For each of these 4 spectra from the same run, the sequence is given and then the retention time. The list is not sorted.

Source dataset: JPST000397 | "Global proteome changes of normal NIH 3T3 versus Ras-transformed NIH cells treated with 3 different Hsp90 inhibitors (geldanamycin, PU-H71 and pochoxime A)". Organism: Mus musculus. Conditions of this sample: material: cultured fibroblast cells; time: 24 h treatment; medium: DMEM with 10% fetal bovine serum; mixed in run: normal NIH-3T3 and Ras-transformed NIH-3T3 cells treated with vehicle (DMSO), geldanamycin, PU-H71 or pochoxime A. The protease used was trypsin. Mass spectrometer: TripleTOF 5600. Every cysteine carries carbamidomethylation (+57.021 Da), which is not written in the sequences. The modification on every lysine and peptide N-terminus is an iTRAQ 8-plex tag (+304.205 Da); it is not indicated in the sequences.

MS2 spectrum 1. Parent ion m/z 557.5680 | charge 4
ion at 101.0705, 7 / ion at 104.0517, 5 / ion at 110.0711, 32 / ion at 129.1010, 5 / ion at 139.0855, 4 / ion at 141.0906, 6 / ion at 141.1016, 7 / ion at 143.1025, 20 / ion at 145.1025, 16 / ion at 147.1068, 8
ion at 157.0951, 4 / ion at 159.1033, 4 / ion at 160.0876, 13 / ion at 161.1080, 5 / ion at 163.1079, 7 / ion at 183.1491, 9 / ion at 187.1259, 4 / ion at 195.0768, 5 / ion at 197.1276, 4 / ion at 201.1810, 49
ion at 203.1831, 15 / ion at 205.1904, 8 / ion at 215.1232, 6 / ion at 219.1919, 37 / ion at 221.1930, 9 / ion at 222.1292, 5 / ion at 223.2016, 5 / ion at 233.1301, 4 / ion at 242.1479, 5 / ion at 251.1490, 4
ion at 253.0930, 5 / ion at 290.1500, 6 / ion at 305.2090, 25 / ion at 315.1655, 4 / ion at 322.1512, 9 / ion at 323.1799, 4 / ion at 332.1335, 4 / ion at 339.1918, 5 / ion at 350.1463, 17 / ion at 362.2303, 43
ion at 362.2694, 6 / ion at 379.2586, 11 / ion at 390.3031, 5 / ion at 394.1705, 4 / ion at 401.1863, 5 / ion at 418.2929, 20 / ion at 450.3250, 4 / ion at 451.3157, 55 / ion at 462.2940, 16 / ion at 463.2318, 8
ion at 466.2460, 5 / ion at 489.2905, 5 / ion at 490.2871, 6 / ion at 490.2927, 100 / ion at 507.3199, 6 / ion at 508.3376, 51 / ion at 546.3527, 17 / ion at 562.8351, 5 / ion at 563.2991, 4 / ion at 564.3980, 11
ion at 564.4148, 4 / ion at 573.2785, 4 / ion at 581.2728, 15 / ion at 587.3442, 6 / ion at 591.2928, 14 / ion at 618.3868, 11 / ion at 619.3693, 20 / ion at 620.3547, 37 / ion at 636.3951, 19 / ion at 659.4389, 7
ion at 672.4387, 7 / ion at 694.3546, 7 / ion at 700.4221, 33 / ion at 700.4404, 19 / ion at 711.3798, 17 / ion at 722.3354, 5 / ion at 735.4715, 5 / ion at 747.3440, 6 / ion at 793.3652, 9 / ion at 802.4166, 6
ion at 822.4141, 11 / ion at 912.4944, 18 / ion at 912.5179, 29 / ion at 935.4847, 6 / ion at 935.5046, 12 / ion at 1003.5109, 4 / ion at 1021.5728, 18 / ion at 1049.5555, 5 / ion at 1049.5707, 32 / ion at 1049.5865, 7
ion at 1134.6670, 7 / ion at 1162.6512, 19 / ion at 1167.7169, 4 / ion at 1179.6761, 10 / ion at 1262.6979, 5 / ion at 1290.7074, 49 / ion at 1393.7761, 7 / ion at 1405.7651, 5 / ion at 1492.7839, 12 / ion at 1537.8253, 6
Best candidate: GQPLPDHLQMAVQGK
How sure: 99%
Fragment annotation: 451.32 [y(1)+], 508.34 [y(2)+], 636.40 [y(3)+], 735.47 [y(4)+], 362.23 [b(1)+], 490.29 [b(2)+], 587.34 [b(3)+], 700.42 [b(4)+], 912.52 [b(6)+], 1049.57 [b(7)+], 1162.65 [b(8)+], 1290.71 [b(9)+], 711.38 [b(10)++], 1492.78 [b(11)+], 618.39 [y(3)-H2O+], 619.37 [y(3)-NH3+], 462.29 [a(2)+], 1021.57 [a(7)+], 242.15 [internal LQ], 251.15 [internal HL], 253.09 [internal DH], 350.15 [internal PDH], 463.23 [internal LPDH], 101.07 [imm Q], 104.05 [imm M], 110.07 [imm H]
RT (min): 28.7

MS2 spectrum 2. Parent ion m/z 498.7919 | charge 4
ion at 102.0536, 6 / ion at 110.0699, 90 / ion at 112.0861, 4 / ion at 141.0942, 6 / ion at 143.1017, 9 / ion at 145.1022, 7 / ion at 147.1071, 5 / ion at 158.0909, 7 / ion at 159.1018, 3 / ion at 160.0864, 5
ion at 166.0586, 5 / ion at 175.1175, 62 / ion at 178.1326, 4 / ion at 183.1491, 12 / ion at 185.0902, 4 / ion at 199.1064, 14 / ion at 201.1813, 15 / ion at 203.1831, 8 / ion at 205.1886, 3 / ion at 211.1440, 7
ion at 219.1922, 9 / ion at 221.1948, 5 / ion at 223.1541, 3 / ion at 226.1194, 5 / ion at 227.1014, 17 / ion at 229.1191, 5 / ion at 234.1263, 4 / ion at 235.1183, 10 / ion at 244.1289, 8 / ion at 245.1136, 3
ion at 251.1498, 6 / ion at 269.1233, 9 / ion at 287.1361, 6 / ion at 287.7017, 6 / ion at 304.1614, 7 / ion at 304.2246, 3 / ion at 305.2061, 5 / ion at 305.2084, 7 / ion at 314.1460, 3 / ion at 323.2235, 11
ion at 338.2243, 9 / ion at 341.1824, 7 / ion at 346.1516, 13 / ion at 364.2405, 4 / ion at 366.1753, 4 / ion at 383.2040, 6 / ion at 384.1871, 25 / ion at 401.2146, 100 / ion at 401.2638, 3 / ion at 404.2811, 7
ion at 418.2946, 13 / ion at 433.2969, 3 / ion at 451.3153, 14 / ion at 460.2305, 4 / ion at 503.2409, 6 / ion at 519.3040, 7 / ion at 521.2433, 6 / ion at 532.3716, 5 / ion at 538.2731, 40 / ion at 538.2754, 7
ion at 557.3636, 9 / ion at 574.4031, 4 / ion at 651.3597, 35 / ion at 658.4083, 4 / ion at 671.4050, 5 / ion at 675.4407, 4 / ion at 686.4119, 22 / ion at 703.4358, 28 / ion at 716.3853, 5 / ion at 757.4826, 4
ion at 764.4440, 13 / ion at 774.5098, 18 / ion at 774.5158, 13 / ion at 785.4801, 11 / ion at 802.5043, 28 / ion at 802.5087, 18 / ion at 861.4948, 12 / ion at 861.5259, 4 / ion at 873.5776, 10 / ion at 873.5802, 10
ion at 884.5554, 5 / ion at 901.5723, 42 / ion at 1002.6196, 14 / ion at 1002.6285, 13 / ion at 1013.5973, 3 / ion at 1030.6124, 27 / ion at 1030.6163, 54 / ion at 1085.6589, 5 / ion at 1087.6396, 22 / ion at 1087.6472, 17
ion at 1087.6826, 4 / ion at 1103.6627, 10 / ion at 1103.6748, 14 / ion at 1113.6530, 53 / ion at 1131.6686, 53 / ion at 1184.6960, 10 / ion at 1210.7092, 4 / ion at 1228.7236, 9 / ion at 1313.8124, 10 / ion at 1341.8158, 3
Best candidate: LREVVETPLLHPER
How sure: 99%
Fragment annotation: 175.12 [y(1)+], 304.16 [y(2)+], 401.21 [y(3)+], 538.27 [y(4)+], 651.36 [y(5)+], 764.44 [y(6)+], 861.49 [y(7)+], 418.29 [b(1)+], 574.40 [b(2)+], 287.70 [b(2)++], 703.44 [b(3)+], 802.51 [b(4)+], 901.57 [b(5)+], 1030.62 [b(6)+], 1131.67 [b(7)+], 1228.72 [b(8)+], 1341.82 [b(9)+], 671.41 [b(9)++], 158.09 [y(1)-NH3+], 287.14 [y(2)-NH3+], 383.20 [y(3)-H2O+], 384.19 [y(3)-NH3+], 521.24 [y(4)-NH3+], 557.36 [b(2)-NH3+], 686.41 [b(3)-NH3+], 785.48 [b(4)-NH3+], 884.56 [b(5)-NH3+], 1013.60 [b(6)-NH3+], 1113.65 [b(7)-H2O+], 1210.71 [b(8)-H2O+], 675.44 [a(3)+], 774.52 [a(4)+], 873.58 [a(5)+], 1002.63 [a(6)+], 1103.67 [a(7)+], 1313.81 [a(9)+], 183.15 [internal PL-CO], 199.11 [internal TP], 211.14 [internal PL], 223.15 [internal LH-CO], 227.10 [internal PE], 229.12 [internal EV], 235.12 [internal HP], 251.15 [internal LH], 102.05 [imm E], 110.07 [imm H], 112.09 [imm R-NH3]
RT (min): 34.1

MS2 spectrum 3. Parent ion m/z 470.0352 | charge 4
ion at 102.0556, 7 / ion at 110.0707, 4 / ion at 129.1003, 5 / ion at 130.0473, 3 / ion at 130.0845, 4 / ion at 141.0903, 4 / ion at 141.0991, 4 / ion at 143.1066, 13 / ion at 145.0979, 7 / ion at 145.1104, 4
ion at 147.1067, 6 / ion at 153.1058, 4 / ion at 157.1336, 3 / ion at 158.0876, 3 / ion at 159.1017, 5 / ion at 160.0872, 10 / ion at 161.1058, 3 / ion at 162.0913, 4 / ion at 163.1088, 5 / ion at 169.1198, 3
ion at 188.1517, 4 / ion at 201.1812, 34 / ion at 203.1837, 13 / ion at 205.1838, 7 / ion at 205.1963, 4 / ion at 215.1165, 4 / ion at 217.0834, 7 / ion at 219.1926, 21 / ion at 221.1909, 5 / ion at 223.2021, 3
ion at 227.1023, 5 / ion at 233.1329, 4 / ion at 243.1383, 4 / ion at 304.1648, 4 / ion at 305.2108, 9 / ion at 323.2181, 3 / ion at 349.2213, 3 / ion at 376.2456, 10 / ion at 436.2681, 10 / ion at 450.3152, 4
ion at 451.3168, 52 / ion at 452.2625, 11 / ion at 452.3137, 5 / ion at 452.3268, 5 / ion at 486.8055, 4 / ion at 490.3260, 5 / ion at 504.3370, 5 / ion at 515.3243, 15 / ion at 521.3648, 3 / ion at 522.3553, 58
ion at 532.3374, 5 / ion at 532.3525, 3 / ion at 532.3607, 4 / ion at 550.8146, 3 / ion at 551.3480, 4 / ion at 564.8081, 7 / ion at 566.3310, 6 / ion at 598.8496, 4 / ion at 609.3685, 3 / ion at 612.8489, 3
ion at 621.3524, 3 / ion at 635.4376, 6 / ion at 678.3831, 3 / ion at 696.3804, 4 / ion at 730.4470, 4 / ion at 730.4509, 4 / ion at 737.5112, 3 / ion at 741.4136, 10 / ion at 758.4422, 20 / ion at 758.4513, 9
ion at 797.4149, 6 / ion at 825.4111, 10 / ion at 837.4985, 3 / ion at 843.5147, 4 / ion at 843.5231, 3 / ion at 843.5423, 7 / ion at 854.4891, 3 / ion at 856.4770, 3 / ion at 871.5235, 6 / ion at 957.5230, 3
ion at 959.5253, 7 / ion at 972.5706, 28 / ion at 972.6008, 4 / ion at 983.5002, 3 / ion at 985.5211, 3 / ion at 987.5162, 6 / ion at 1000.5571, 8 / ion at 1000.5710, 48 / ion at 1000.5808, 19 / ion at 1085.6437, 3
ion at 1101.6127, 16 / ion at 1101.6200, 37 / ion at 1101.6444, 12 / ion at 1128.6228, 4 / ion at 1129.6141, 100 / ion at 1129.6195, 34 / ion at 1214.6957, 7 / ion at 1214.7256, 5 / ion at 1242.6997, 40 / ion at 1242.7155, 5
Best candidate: ARPELEELLAK
How sure: 99%
Fragment annotation: 451.32 [y(1)+], 522.36 [y(2)+], 635.44 [y(3)+], 376.25 [b(1)+], 532.35 [b(2)+], 758.44 [b(4)+], 871.52 [b(5)+], 436.27 [b(5)++], 1000.57 [b(6)+], 1129.61 [b(7)+], 1242.70 [b(8)+], 678.38 [b(9)++], 551.35 [y(7)-H2O++], 515.32 [b(2)-NH3+], 741.41 [b(4)-NH3+], 854.49 [b(5)-NH3+], 612.85 [b(8)-H2O++], 730.45 [a(4)+], 972.57 [a(6)+], 1101.62 [a(7)+], 1214.70 [a(8)+], 227.10 [internal PE], 102.06 [imm E], 305.21 [cleaved tag]
RT (min): 36.1

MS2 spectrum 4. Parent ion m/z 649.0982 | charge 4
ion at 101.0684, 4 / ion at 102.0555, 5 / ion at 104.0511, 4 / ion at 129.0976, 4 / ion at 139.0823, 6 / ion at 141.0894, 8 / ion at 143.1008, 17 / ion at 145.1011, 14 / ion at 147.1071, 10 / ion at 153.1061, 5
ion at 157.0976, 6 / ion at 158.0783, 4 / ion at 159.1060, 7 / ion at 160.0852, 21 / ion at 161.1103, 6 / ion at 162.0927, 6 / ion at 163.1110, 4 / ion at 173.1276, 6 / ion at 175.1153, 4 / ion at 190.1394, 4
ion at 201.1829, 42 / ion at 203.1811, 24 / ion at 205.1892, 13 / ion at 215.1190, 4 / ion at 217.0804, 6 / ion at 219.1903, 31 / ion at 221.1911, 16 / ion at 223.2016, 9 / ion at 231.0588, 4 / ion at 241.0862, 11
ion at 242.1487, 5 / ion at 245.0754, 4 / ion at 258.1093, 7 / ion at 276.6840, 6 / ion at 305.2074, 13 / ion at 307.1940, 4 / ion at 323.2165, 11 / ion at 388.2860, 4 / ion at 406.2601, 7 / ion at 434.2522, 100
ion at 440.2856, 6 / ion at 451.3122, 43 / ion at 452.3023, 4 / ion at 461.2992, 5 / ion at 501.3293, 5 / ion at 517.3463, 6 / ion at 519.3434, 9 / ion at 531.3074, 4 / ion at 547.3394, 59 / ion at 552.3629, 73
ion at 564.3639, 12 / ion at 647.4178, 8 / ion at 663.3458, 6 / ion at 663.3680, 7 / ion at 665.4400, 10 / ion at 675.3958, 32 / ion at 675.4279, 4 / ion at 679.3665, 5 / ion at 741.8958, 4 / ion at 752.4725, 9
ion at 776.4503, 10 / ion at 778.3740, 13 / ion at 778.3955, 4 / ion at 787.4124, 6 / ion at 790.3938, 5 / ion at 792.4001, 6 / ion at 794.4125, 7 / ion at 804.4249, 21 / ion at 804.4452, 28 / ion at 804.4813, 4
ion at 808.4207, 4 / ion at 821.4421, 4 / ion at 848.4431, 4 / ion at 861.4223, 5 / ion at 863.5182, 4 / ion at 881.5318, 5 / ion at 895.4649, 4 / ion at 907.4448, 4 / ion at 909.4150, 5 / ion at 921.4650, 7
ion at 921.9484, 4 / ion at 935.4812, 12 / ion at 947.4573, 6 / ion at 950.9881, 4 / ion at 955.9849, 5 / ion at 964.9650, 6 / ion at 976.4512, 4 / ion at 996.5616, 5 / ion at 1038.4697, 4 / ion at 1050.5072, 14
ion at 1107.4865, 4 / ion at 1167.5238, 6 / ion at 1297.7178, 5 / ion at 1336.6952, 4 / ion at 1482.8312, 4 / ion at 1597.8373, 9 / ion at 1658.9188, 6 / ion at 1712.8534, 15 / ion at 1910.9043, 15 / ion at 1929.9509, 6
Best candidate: ELQEMDKDDESLTK
How sure: 99%
Fragment annotation: 451.31 [y(1)+], 552.36 [y(2)+], 276.68 [y(2)++], 665.44 [y(3)+], 752.47 [y(4)+], 881.53 [y(5)+], 996.56 [y(6)+], 1658.92 [y(9)+], 895.46 [y(10)++], 434.25 [b(1)+], 547.34 [b(2)+], 675.40 [b(3)+], 804.45 [b(4)+], 935.48 [b(5)+], 1050.51 [b(6)+], 1482.83 [b(7)+], 741.90 [b(7)++], 1597.84 [b(8)+], 1712.85 [b(9)+], 921.47 [b(10)++], 964.97 [b(11)++], 863.52 [y(5)-H2O+], 821.44 [y(9)-NH3++], 950.99 [y(11)-H2O++], 787.41 [b(4)-NH3+], 1910.90 [b(11)-H2O+], 955.98 [b(11)-H2O++], 406.26 [a(1)+], 519.34 [a(2)+], 217.08 [internal ES], 231.06 [internal DD], 242.15 [internal LQ], 245.08 [internal DE], 258.11 [internal QE], 792.40 [internal KDDE], 808.42 [internal EMDK], 102.06 [imm E], 104.05 [imm M]
RT (min): 27.9